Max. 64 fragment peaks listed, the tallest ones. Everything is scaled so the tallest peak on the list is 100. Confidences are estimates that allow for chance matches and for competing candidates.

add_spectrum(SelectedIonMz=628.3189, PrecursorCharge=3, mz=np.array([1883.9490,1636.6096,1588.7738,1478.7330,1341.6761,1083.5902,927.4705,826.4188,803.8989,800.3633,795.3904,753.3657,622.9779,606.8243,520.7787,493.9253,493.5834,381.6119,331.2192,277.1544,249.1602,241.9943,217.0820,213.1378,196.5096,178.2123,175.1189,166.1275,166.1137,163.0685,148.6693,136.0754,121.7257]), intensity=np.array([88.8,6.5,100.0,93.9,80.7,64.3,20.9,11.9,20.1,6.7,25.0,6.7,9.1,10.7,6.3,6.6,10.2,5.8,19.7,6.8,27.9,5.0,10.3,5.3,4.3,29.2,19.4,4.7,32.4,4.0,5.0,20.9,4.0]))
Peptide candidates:
1. YLQHEEPSGPVVTDRR - 90%
Mods: none
Molecular formula: C81H127N25O27
Precursor error: +0.8 ppm
Intensity explained: 71%
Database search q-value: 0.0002
Source protein: Ubiquitin carboxyl-terminal hydrolase (LOC113496165, A0A7E5VS59)
Location: 57-72
Species: Trichoplusia ni
Observed mass: 1881.935 Da
Peak annotations: {"175.1189": "y1", "331.2192": "y2", "166.1137": "y2^2", "1083.5902": "y10", "606.8243": "y11^2", "1341.6761": "y12", "1478.7330": "y13", "493.5834": "y13^3", "803.8989": "y14^2", "277.1544": "b2", "800.3633": "b6", "1588.7738": "y14-H2O", "795.3904": "y14-NH3^2", "249.1602": "a2", "217.0820": "internal TD", "136.0754": "imm Y"}

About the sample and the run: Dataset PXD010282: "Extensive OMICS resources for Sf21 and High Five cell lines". Species in the dataset: Spodoptera frugiperda and Trichoplusia ni. Conditions of this sample: strain: High Five; material: cells; extract: tryptic peptides, high pH reversed-phase prefractionated; method: MaxQuant Andromeda peak list, HCD FTMS. Digestion protease: trypsin. Note that fragments of known charge are reported as if singly charged.